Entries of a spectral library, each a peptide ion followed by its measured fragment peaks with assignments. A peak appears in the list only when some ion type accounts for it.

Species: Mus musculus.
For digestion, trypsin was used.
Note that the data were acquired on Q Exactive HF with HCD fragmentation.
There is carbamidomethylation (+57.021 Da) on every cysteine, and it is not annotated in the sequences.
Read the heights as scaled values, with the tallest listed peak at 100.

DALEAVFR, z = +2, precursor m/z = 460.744
120.081|43.3 (immonium F)
157.133|5.2 (int AL-CO)
158.092|7.0 (y1-NH3)
159.076|57.9 (a2)
173.092|2.6 (int EA-CO)
175.119|35.2 (y1)
185.128|2.9 (int AL)
187.071|43.6 (b2)
201.087|6.7 (int EA)
215.138|20.4 (int LE-CO)
219.149|2.6 (int VF-CO)
243.133|16.6 (int LE)
247.145|1.4 (int VF)
272.161|3.2 (a3)
282.145|3.0 (b3-H2O)
300.154|13.3 (b3)
305.160|22.6 (y2-NH3)
314.170|7.0 (int ALE)
322.187|14.0 (y2)
404.229|4.4 (y3-NH3)
421.255|15.7 (y3)
475.264|1.4 (y4-NH3)
492.292|82.6 (y4)
603.324|14.5 (y5-H2O)
621.334|100.0 (y5)
734.418|37.1 (y6)
Reliability: 0.99

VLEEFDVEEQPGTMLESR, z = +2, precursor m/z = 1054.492
120.081|33.9 (immonium F)
175.118|35.3 (y1)
185.164|30.3 (a2)
201.123|27.7 (int VE-CO)
213.159|14.9 (b2)
215.138|7.6 (int LE-CO)
229.118|12.6 (int VE)
243.133|13.7 (int LE)
259.090|7.5 (int EE)
262.151|10.2 (y2)
263.101|9.0 (int FD)
342.202|6.8 (b3)
471.243|7.7 (b4)
733.329|8.2 (b6)
890.441|100.0 (y8)
1018.488|25.8 (y9)
1147.537|26.0 (y10)
1276.588|52.5 (y11)
1375.644|12.8 (y12)
1490.667|14.6 (y13)
1637.738|12.4 (y14)
Reliability: 0.99

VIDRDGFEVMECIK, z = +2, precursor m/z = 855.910
120.081|50.1 (immonium F)
129.102|63.8 (y1-H2O)
130.086|52.8 (y1-NH3)
133.043|37.2 (immonium C(cam))
147.112|85.5 (y1)
185.165|24.7 (a2)
260.196|42.6 (y2)
261.091|16.7 (int ME)
290.080|13.0 (int EC)
420.227|59.7 (y3)
421.119|13.5 (int MEC)
466.726|15.8 (b8²⁺)
516.261|16.1 (b9²⁺)
531.254|10.6 (y4-H2O)
549.270|30.3 (y4)
599.315|16.2 (b5)
680.308|23.9 (y5)
692.315|22.9 (y11²⁺)
779.372|11.1 (y6)
803.399|13.3 (b7)
904.445|11.5 (a8)
932.445|94.3 (b8)
1003.515|14.3 (a9)
1031.515|100.0 (b9)
1112.507|12.9 (y9)
1162.548|56.2 (b10)
1263.601|33.3 (a11)
1291.594|88.2 (b11)
1423.622|27.2 (a12)
1451.629|57.8 (b12)
1536.713|39.7 (a13)
1564.713|19.3 (b13)
Reliability: 0.99

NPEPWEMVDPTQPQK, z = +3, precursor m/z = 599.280
129.102|10.1 (y1-H2O)
130.086|7.0 (y1-NH3)
147.112|12.1 (y1)
159.091|8.9 (immonium W)
171.112|6.5 (int PT-CO)
181.097|4.7 (int PT-H2O)
185.092|7.4 (int DP-CO)
195.076|12.2 (b2-NH3)
198.123|5.4 (int QP-CO)
199.107|5.9 (int PT)
212.102|19.5 (b2)
213.085|4.4 (int DP)
215.103|10.6 (int VD)
226.118|31.2 (int QP)
227.101|7.0 (int PE)
256.144|13.5 (int PW-CO)
258.143|6.1 (y2-NH3)
275.170|5.2 (y2)
284.139|21.8 (int PW)
309.154|12.9 (int PTQ-H2O)
316.128|5.4 (int WE)
324.117|10.0 (b3-NH3)
327.165|8.9 (int PTQ)
341.144|15.8 (b3)
346.141|6.2 (int MVD)
349.694|24.8 (y6²⁺)
372.223|100.0 (y3)
395.172|5.0 (int EPW-H2O)
413.181|36.4 (int EPW)
442.189|4.2 (int DPTQ)
482.274|6.6 (y4-H2O)
483.256|13.9 (y4-NH3)
500.286|4.1 (y4)
544.222|11.8 (int PWEM)
601.328|14.7 (y5)
639.275|5.0 (int PEPWE)
680.373|6.8 (y6-H2O)
698.380|68.4 (y6)
735.308|4.3 (b6-H2O)
736.292|11.9 (b6-NH3)
753.318|34.1 (b6)
758.317|5.2 (int PWEMVD)
813.407|24.0 (y7)
867.333|10.4 (b7-NH3)
884.356|16.3 (b7)
912.477|6.7 (y8)
Reliability: 0.99